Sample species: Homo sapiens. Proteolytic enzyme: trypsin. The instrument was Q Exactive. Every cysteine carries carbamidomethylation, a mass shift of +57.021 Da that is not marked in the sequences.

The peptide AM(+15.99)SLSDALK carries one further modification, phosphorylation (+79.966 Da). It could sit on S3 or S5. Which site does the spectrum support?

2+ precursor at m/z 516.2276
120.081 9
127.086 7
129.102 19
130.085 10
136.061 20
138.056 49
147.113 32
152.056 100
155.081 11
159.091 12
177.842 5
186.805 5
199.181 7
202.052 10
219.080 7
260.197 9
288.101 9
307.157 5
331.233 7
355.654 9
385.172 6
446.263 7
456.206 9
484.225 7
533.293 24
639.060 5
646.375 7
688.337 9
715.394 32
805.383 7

S3 is the site: AM(+15.99)S(+79.97)LSDALK. On the basis of y(5) at 533.293 and y(6) at 646.375, the site that fits is S3, not S5.

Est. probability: 0.99
Marked peaks: y(1) (147.113); y(2) (260.197); y(3) (331.233); y(4) (446.263); y(5) (533.293); y(6) (646.375); b(2) (219.080); y(1)-H2O (129.102); y(1)-NH3 (130.085); y(7)-H3PO4 (715.394); b(2)-CH4SO (155.081); b(3)-H3PO4 (288.101); p-CH4SO++ (484.225)